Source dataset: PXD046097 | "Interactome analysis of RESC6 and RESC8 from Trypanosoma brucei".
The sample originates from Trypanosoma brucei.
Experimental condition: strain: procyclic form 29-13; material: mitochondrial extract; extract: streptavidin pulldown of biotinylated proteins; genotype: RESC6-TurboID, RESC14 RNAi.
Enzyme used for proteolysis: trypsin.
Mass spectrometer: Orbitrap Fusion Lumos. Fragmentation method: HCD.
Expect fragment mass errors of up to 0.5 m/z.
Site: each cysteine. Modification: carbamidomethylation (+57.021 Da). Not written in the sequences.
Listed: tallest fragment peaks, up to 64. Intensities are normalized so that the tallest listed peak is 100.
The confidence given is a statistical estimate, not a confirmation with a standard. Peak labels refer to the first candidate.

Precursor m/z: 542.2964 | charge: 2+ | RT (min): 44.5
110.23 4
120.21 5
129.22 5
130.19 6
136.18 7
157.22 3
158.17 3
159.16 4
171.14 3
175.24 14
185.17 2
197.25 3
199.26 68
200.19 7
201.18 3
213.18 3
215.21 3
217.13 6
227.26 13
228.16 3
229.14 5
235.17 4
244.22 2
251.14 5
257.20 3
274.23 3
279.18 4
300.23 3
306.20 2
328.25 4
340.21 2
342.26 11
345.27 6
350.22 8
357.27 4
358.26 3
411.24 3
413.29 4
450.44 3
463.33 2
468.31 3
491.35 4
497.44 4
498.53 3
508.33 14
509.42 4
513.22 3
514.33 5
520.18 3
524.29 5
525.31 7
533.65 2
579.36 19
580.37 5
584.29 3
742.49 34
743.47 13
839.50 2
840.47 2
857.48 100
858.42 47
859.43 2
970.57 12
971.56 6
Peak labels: y1 +R at 175.24, y2 +V at 274.23, y3 +A at 345.27, y4 +Y at 508.33, y5 +A at 579.36, y6 +Y at 742.49, y7 +D at 857.48, y8 +I at 970.57, b2 +LI at 227.26, b3 +D at 342.26, y1-H2O at 157.22, y1-NH3 at 158.17, y2-NH3 at 257.20, y3-NH3 at 328.25, y4-NH3 at 491.35, y7-H2O at 839.50, y7-NH3 at 840.47, a2 at 199.26, Y immonium at 136.18, y4 13C at 509.42, y5 13C at 580.37, y6 13C at 743.47, y7 13C at 858.42, y8 13C at 971.56
Best hit: LIDYAYAVR
Certainty: firm
Alternatives: none
Mods: none
Calculated mass: 1082.5760 Da
Mass error: +2.0 ppm
Backbone bonds with an ion: 8 of 8
Organism: Trypanosoma brucei
Neutral mass: 1082.578 Da
Order taken from the database: none